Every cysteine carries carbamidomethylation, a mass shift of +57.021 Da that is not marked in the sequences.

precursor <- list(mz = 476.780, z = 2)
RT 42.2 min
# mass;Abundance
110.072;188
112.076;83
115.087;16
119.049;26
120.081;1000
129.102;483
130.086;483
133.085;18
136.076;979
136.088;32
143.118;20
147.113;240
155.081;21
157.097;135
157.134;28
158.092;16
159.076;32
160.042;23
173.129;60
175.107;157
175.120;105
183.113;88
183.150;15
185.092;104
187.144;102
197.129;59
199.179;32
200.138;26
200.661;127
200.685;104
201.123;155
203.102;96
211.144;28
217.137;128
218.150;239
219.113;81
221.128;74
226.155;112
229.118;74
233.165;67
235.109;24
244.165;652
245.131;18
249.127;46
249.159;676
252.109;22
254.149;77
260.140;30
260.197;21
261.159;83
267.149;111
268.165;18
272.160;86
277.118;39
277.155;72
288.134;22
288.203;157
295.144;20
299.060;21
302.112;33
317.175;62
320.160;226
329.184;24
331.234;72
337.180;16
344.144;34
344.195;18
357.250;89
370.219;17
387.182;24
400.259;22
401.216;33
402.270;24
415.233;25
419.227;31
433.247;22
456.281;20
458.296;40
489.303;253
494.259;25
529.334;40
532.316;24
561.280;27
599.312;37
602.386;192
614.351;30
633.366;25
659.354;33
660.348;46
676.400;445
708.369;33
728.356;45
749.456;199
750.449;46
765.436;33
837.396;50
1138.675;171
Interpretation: YIFATLPK (0.99)
Mods: none
Source protein: Actin-interacting protein 1 (412495, A0A7M7RAR1)
Species: Apis mellifera
Stretches of unproven order: Y1-I2
Peak labels: 147.11: y1, 244.17: y2, 357.25: y3, 458.30: y4, 529.33: y5, 676.40: y6, 277.16: b2, 129.10: y1-H2O, 130.09: y1-NH3, 226.16: y2-H2O, 249.16: a2, 183.15: int LP-CO, 211.14: int LP, 219.11: int FA, 233.17: int IF-CO, 261.16: int IF, 320.16: int FAT, 433.25: int IFAT, 120.08: imm. F, 136.08: imm. Y

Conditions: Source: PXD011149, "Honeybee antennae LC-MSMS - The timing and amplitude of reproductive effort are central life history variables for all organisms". The sample derives from Apis mellifera. Proteins were proteolysed with trypsin. Recorded on Q Exactive.